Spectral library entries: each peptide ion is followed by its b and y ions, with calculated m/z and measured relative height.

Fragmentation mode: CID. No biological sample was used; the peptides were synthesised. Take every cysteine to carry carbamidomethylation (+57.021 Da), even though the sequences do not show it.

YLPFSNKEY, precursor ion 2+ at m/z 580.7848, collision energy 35
182.0812 12 y1
277.1547 16 b2
311.1237 5 y2
374.2074 1 b3
425.7265 3 b7^2
439.2187 4 y3
442.7111 100 y7^2
490.2478 21 b8^2
499.2531 4 y8^2
521.2758 2 b4
553.2617 13 y4
640.2937 6 y5
787.3621 3 y6
850.4457 6 b7
884.4149 58 y7
979.4883 20 b8
997.4989 1 y8

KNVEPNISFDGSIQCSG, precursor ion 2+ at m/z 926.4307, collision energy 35
323.1020 8 y3
342.2136 4 b3
451.1606 13 y4
471.2562 26 b4
564.2446 5 y5
568.3090 2 b5
572.7853 2 b10^2
601.2960 1 b11^2
644.8120 3 b12^2
651.2767 3 y6
682.3519 9 b6
701.3541 2 b13^2
708.2981 15 y7
765.3834 9 b14^2
795.4359 100 b7
823.3251 24 y8
845.3987 25 b15^2
882.4680 24 b8
888.9147 34 b16^2
970.3935 19 y9
1029.5364 25 b9
1057.4255 76 y10
1144.5634 26 b10
1170.5095 7 y11
1201.5848 7 b11
1284.5525 1 y12
1288.6168 16 b12
1381.6052 80 y13
1401.7009 43 b13
1510.6478 10 y14
1529.7594 28 b14
1609.7163 1 y15

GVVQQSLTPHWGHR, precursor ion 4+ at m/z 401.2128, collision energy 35
157.0972 8 b2
175.1190 2 y1
256.1656 3 b3
278.1429 2 y4^2
297.4842 3 y7^3
346.6724 3 y5^2
384.2242 13 b4
395.1988 11 y6^2
445.7226 24 y7^2
449.5619 4 y11^3
476.5775 100 b13^3
482.5847 38 y12^3
502.2647 13 y8^2
512.2827 1 b5
545.7807 6 y9^2
599.3148 2 b6
609.8100 2 y10^2
673.8392 1 y11^2

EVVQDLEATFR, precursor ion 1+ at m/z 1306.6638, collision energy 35
423.2350 1 y3
494.2722 27 y4
623.3148 4 y5
684.3563 2 b6
736.3988 100 y6
813.3989 2 b7
851.4258 8 y7
884.4360 1 b8
979.4843 2 y8
985.4836 1 b9
1078.5527 3 y9
1177.6212 19 y10

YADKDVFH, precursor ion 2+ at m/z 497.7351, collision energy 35
156.0768 62 y1
235.1077 29 b2
239.6185 2 b4^2
297.1319 3 b5^2
303.1452 25 y2
323.1714 12 y5^2
350.1347 21 b3
380.6848 54 y6^2
402.2136 35 y3
416.2034 55 y7^2
420.2003 2 b7^2
478.2296 10 b4
517.2405 34 y4
593.2566 35 b5
645.3355 35 y5
692.3250 23 b6
760.3624 93 y6
831.3995 19 y7
839.3934 100 b7

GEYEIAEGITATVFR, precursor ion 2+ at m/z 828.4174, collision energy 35
322.1874 5 y2
350.1347 6 b3
421.2558 4 y3
479.1772 10 b4
522.3035 14 y4
532.7904 2 y10^2
589.3324 6 y11^2
592.2613 14 b5
593.3406 18 y5
653.8537 2 y12^2
663.2985 10 b6
694.3882 36 y6
735.3854 35 y13^2
792.3410 28 b7
799.9067 2 y14^2
807.4723 9 y7
849.3625 3 b8
864.4938 49 y8
962.4465 18 b9
993.5364 37 y9
1063.4943 10 b10
1064.5735 100 y10
1134.5314 11 b11
1177.6576 18 y11
1235.5790 3 b12
1306.7002 4 y12
1334.6475 4 b13
1481.7158 3 b14

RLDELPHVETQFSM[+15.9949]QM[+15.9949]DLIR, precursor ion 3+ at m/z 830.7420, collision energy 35
288.2030 11 y2
385.2194 36 b3
401.2871 21 y3
431.2325 89 b7^2
469.7253 4 y7^2
480.7667 29 b8^2
513.2413 7 y8^2
514.2620 36 b4
516.3140 21 y4
545.2880 82 b9^2
586.7756 50 y9^2
595.8118 29 b10^2
627.3461 100 b5
650.8049 82 y10^2
659.8411 93 b11^2
663.3494 18 y5
701.3287 14 y11^2
724.3988 57 b6
733.3754 93 b12^2
765.8500 43 y12^2
776.8914 18 b13^2
791.4080 29 y6
815.3842 18 y13^2
850.4091 18 b14^2
861.4577 46 b7
883.9136 14 y14^2
914.4384 18 b15^2
932.4400 64 y15^2
938.4434 14 y7
960.5261 29 b8
987.9561 14 b16^2
988.9821 11 y16^2
1025.4755 89 y8
1045.4695 32 b17^2
1053.5034 18 y17^2
1089.5687 14 b9
1102.0116 29 b18^2
1111.0168 4 y18^2
1158.5536 75 b19^2
1172.5438 71 y9
1190.6165 7 b10
1300.6024 29 y10
1318.6750 4 b11
1401.6501 29 y11
1530.6927 29 y12

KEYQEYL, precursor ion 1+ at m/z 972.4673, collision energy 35
421.2082 30 b3
424.2078 1 y3
549.2667 9 b4
552.2664 3 y4
678.3093 39 b5
715.3297 8 y5
841.3727 100 b6
844.3723 2 y6

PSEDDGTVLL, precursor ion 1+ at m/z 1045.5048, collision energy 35
314.1347 2 b3
429.1616 67 b4
544.1885 83 b5
601.2100 18 b6
617.3505 10 y6
702.2577 11 b7
732.3774 4 y7
801.3261 66 b8
861.4200 6 y8
914.4102 100 b9
948.4520 1 y9

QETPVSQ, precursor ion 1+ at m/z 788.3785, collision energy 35
234.1084 12 y2
258.1085 2 b2
333.1768 2 y3
359.1561 5 b3
430.2296 100 y4
531.2773 32 y5
555.2773 16 b5
642.3093 26 b6

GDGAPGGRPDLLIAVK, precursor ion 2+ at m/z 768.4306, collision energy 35
246.1812 3 y2
301.1143 4 b4
317.2183 6 y3
430.3024 3 y4
543.3865 1 y5
553.7831 6 b12^2
610.3251 7 b13^2
618.3771 19 y12^2
645.8437 15 b14^2
653.8957 2 y13^2
656.4705 15 y6
668.3110 7 b8
682.4064 100 y14^2
695.3779 4 b15^2
739.9199 4 y15^2
868.5502 3 y8
880.3907 15 b10
993.4749 3 b11
1106.5588 12 b12
1219.6429 17 b13
1235.7471 8 y12
1290.6801 17 b14
1389.7485 15 b15

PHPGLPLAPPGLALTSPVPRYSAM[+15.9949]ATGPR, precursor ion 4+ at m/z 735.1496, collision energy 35
235.1190 2 b2
356.7107 1 b7^2
392.2292 3 b8^2
440.7556 3 b9^2
441.2276 2 y12^3
502.2773 4 b5
517.7927 2 b11^2
536.2717 1 y15^3
573.9664 1 y16^3
574.3348 10 b12^2
599.3300 1 b6
609.8533 24 b13^2
611.8035 5 y11^2
635.3401 3 y18^3
648.3134 3 y6
654.3473 2 y19^3
657.0509 2 b20^3
661.3377 3 y12^2
666.3953 26 b14^2
686.6982 6 y20^3
709.8641 55 y13^2
711.4053 18 b21^3
712.4141 8 b7
716.9192 10 b15^2
719.3505 100 y7
742.7281 2 y22^3
753.3801 27 y14^2
760.4352 18 b16^2
764.0951 1 b23^3
780.4229 1 y23^3
783.4512 41 b8
803.9039 40 y15^2
806.3825 5 y8
808.9616 3 b17^2
813.1069 6 b24^3
836.7859 1 b25^3
850.4684 2 y25^3
858.4958 4 b18^2
860.4460 21 y16^2
869.4756 3 y26^3
870.4684 4 b26^3
880.5040 3 b9
889.4756 3 b27^3
895.9645 21 y17^2
901.8265 9 y27^3
907.0222 2 b19^2
921.8265 1 b28^3
947.5128 2 y28^3
952.5065 2 y18^2
969.4459 2 y9
981.0173 5 y19^2
985.0728 1 b20^2
1029.5437 19 y20^2
1034.5781 1 b11
1078.0701 10 y21^2
1147.6622 2 b12
1218.6993 2 b13
1219.1566 1 b24^2

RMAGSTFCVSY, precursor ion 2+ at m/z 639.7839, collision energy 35
182.0812 3 y1
269.1132 48 y2
288.1489 1 b2
359.1860 3 b3
368.1816 6 y3
376.1814 4 b7^2
416.2075 2 b4
456.1967 5 b8^2
503.2395 6 b5
505.7310 22 b9^2
528.2123 18 y4
549.2469 76 b10^2
604.2872 9 b6
675.2807 5 y5
751.3556 22 b7
776.3284 4 y6
863.3604 2 y7
911.3862 21 b8
920.3818 2 y8
991.4189 2 y9
1010.4547 100 b9
1097.4867 15 b10